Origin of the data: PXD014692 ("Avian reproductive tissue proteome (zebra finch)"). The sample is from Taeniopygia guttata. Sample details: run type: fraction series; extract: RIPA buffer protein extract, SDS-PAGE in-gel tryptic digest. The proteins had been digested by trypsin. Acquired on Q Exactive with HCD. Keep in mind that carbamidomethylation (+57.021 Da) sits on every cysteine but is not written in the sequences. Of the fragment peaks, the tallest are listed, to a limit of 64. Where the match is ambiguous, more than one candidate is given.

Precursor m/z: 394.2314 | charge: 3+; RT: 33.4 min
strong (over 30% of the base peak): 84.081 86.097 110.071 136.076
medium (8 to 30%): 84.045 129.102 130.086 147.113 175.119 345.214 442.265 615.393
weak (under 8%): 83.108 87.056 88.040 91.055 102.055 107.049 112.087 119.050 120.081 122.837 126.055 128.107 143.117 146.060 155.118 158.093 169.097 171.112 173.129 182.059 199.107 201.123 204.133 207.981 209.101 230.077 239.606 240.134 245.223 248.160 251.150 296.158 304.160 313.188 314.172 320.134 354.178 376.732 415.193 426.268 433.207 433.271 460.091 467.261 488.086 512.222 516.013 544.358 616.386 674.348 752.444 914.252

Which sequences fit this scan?
#1 LSDLHAQKLR | 99%

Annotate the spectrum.
84.045	Imm-Q-NH3
84.081	Imm-K-NH3
86.097	Imm-L/I
88.040	Imm-D
110.071	Imm-H
112.087	Imm-R-NH3
158.093	y1-NH3
173.129	a2
175.119	y1
201.123	b2
209.101	int(HA)
251.150	int(LH)
376.732	y6(2+)
433.271	y7(2+)
544.358	y4
615.393	y5
752.444	y6

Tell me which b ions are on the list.
b2.

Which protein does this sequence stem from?
Putative hemoglobin alpha (B5G3P8), residues 84 to 93; it is shared, with other genes numbering 1.

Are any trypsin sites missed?
Yes; the enzyme missed 1, after K8.